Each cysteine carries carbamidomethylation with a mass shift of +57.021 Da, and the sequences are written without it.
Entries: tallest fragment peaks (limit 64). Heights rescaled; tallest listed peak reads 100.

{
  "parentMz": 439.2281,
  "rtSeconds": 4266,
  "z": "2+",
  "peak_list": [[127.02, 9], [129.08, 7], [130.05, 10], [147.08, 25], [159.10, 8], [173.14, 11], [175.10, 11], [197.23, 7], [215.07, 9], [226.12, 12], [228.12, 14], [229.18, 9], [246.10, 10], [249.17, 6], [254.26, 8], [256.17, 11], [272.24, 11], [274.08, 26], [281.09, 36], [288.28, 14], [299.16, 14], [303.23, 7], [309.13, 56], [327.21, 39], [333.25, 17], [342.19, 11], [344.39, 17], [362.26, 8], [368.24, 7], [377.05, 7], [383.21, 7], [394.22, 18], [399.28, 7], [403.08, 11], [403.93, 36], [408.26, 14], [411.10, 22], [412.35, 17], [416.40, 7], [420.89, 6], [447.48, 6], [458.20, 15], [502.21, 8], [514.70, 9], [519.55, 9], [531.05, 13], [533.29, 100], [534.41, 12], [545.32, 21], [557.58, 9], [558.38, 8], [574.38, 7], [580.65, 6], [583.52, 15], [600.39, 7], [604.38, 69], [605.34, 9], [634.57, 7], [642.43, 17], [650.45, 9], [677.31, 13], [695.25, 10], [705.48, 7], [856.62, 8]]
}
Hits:
* DGTAISWK, 99%
Modifications: none
Formula: C39H60N10O13
Precursor mass error: +8.6 ppm
Intensity explained: 37%
Bond coverage: 6 of 7
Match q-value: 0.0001
Observed mass: 876.442 Da
Residues the ladder does not order: D1-G2
Marked peaks: 129.08 y1-H2O+; 130.05 y1-NH3+; 147.08 y1+; 159.10 immonium W; 173.14 b2+; 246.10 a3+; 256.17 b3-H2O+; 274.08 b3+; 333.25 y2+; 458.20 b5+; 533.29 y4+; 534.41 y4+ isotope; 545.32 b6+; 604.38 y5+; 605.34 y5+ isotope; 705.48 y6+

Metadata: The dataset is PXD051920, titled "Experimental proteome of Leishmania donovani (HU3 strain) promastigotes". Sample source (organism): Leishmania donovani. Conditions of this sample: strain: HU3; material: promastigote cells; time: mid-logarithmic growth phase; medium: RPMI with 10% fetal bovine serum and hemin. Proteolytic enzyme: trypsin. The data come from LTQ Orbitrap Velos. Fragment masses are of low resolution, good to about 0.5 m/z.